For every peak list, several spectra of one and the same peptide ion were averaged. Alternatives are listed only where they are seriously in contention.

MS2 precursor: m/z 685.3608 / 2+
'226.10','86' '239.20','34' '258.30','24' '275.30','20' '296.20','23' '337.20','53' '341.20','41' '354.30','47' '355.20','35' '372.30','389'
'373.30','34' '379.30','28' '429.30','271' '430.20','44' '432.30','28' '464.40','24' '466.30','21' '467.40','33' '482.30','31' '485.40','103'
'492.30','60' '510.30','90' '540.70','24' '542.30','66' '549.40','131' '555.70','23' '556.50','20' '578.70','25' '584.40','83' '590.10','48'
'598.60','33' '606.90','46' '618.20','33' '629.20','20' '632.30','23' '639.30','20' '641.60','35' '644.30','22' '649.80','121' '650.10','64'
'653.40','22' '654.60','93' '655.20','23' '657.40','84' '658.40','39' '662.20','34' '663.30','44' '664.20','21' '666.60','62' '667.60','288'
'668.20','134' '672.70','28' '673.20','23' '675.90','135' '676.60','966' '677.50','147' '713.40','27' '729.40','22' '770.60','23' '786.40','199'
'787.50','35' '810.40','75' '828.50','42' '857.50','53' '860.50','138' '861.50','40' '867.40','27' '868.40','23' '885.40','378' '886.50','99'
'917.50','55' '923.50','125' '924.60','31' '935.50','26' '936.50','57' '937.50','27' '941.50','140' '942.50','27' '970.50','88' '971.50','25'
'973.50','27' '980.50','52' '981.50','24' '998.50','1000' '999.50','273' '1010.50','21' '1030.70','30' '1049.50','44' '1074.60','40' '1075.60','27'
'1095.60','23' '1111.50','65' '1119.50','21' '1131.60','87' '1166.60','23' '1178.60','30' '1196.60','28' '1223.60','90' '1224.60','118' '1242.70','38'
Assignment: E(pyro)LM(ox)LGEDARLPK, secure
Molecular formula: C59H100N16O19S
Theoretical neutral mass: 1368.7071 Da
Matched intensity: 50%
Backbone bonds with an ion: 6 of 11
Source protein: Chromodomain-helicase-DNA-binding protein 5 (Chd5, D3ZD32)
Residues: 644-655
Taxon: Rattus norvegicus
Interpreted peaks:
- y2-H2O, 226.10
- b3-H2O, 354.30
- b3, 372.30
- b3 iso1, 373.30
- b4-H2O, 467.40
- b4, 485.40
- b5, 542.30
- y5, 584.40
- b6-H2O, 653.40
- parent-H2O^2, 676.60
- b7, 786.40
- b7 iso1, 787.50
- y7-H2O, 810.40
- y7, 828.50
- b8, 857.50
- y8-H2O, 867.40
- y8, 885.40
- y8 iso1, 886.50
- y9-H2O, 980.50
- y9, 998.50
- y9 iso1, 999.50
- b11, 1223.60

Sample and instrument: Material from Rattus norvegicus was analysed. These are CID spectra. MS2 resolution: low (0.5 m/z tolerance).